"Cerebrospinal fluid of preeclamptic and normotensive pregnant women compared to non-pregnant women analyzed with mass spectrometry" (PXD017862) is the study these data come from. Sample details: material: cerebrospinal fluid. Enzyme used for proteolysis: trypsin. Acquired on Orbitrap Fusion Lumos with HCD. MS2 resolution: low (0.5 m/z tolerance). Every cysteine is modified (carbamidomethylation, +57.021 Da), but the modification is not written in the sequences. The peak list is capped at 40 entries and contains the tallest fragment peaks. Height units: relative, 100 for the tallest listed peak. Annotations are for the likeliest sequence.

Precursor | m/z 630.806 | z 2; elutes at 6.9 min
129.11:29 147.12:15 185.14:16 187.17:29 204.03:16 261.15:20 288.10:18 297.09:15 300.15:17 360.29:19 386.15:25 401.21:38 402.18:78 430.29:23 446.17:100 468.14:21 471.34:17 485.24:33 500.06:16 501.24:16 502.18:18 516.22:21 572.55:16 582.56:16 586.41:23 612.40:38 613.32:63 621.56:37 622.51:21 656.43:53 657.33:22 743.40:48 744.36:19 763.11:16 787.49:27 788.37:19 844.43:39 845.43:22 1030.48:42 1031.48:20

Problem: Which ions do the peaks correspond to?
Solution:
147.12: y1
261.15: y2
360.29: y3
656.43: y6
743.40: y7
844.43: y8
1030.48: y10
516.22: y10(2+)
288.10: b3
129.11: y1-H2O
471.34: y4-NH3
621.56: precursor-H2O(2+)
657.33: y6+i
744.36: y7+i
845.43: y8+i
1031.48: y10+i

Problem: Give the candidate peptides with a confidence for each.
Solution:
1) ETGETSPAQVNK (firm, 99%)

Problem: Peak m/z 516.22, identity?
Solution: What appears at m/z 516.22 is y10(2+), namely the last 10 residues (GETSPAQVNK), charge 2+.

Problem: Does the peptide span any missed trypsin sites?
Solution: No.

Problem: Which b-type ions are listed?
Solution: b3.